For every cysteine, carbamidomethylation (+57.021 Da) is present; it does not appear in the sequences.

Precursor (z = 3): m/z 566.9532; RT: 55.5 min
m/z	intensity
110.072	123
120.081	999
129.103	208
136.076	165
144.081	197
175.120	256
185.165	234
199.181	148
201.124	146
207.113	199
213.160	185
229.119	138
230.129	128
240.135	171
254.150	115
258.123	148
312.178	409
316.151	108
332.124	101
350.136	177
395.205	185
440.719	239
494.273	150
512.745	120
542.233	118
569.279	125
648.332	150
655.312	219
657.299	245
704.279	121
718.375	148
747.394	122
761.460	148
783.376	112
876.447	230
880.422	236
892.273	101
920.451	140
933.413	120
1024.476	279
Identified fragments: 175.120 [y(1)+ +R], 312.178 [y(2)+ +H], 783.376 [y(6)+], 880.422 [y(7)+ +P], 440.719 [y(7)++], 1024.476 [y(9)+ +GS], 512.745 [y(9)++], 569.279 [y(10)++ +I], 350.136 [b(3)+ +FSD], 332.124 [b(3)-H2O+], 207.113 [a(2)+], 185.165 [internal IV-CO], 201.124 [internal DI-CO], 213.160 [internal IV], 229.119 [internal DI], 316.151 [internal SDI], 110.072 [Imm-H], 120.081 [Imm-F]
Match: FSDIVIGSPLENDHR
Confidence in the match: very strong, 99%
Lower-ranked matches: none in contention
Modifications: none
Molecular formula: C74H115N21O25
Calculated monoisotopic mass: 1697.8373 Da
Matched intensity: 55%
Bond coverage: 7 of 14
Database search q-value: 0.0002
Protein: Integrin alpha-1 isoform X1 (itga1, A0A8M9QKV2)
Precursor neutral mass: 1697.838 Da
Order not shown by the fragments: F1-D3, I4-V5, G7-S8, L10-D13

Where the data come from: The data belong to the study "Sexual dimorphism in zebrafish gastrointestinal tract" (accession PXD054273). The sample originates from Danio rerio. The proteins underwent trypsin digestion. The peptide ions were fragmented by HCD; the mass spectrometer was Q Exactive HF.